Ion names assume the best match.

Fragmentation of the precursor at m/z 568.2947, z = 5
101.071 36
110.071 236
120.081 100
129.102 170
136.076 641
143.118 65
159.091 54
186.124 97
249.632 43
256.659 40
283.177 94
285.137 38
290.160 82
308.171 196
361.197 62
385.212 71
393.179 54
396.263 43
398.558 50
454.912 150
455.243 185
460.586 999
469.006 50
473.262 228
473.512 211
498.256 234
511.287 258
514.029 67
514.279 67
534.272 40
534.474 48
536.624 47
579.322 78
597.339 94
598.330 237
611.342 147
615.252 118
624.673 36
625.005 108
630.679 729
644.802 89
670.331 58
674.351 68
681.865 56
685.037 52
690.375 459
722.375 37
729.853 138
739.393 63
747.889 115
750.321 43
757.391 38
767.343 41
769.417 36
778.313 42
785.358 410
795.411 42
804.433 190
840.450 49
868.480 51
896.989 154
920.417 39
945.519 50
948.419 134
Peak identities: {"361.20": "y(2)", "498.26": "y(3)", "249.63": "y(3)^2", "611.34": "y(4)", "739.39": "y(5)", "840.45": "y(6)", "690.38": "y(10)^2", "460.59": "y(10)^3", "747.89": "y(11)^2", "804.43": "y(12)^2", "536.62": "y(12)^3", "868.48": "y(13)^2", "579.32": "y(13)^3", "896.99": "y(14)^2", "598.33": "y(14)^3", "945.52": "y(15)^2", "630.68": "y(15)^3", "685.04": "y(16)^3", "534.27": "y(21)^5", "308.17": "b(3)", "455.24": "b(4)", "670.33": "b(6)", "785.36": "b(7)", "393.18": "b(7)^2", "948.42": "b(8)", "729.85": "b(13)^2", "722.38": "y(5)-NH3", "681.87": "y(10)-NH3^2", "290.16": "b(3)-H2O", "767.34": "b(7)-H2O", "143.12": "a(2)", "186.12": "int(GK)", "283.18": "int(PGK)", "285.14": "int(HF)", "396.26": "int(PGKL)", "511.29": "int(PGKLD)", "101.07": "Imm-Q", "110.07": "Imm-H", "120.08": "Imm-F", "136.08": "Imm-Y", "159.09": "Imm-W", "534.47": "y(21)^5 iso1"}
Suggested sequence: GLHFNTDYPGKLDHRFVTQLHRW (confidence 99%)
Mods: none
Elemental formula: C131H189N39O33
Calculated mass: 2836.4310 Da
Precursor error: +2.2 ppm
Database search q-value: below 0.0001
Protein match: L-aspartate oxidase (Amuc_1079, B2UR20)
Position in protein: 512-534
Protein's organism: Akkermansia muciniphila

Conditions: The analysed material came from Akkermansia muciniphila ATCC BAA-835. Sample details: strain: MucT (ATCC BAA-835); material: cells; medium: basal medium; treatment: vehicle control; time: 21 h. Digested with trypsin. The fragmentation method was HCD, and the measurements were made on Orbitrap Exploris 480.